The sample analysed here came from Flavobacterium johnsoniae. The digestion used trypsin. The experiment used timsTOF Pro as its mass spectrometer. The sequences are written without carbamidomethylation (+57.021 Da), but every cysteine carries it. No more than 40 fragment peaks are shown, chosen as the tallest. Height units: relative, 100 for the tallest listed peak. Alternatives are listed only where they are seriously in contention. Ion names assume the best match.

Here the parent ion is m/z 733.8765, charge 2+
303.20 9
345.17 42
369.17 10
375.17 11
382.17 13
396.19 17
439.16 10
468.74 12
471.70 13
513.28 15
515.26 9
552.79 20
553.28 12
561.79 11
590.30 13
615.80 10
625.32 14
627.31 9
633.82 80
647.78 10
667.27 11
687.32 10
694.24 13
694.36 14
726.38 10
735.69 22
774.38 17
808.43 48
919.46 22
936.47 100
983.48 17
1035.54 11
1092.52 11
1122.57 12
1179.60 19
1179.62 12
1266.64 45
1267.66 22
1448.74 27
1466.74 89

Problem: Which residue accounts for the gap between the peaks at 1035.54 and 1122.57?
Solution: Taking the difference yields 87.03, in agreement with serine (S), residue mass 87.03.

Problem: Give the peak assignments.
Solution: 303.20: y(3) | 808.43: y(7) | 936.47: y(8) | 468.74: y(8)²⁺ | 1035.54: y(9) | 1122.57: y(10) | 561.79: y(10)²⁺ | 1179.60: y(11) | 590.30: y(11)²⁺ | 1266.64: y(12) | 633.82: y(12)²⁺ | 345.17: b(4) | 919.46: y(8)-NH3 | 552.79: y(10)-H2O²⁺ | 553.28: y(10)-NH3²⁺ | 983.48: b(10)-H2O | 1466.74: p

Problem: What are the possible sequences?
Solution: SISGSVQNDLYGVK (prob. 0.99)

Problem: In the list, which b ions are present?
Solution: b4.

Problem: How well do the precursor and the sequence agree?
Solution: Theoretical m/z = 733.8779, thus error = -1.9 ppm.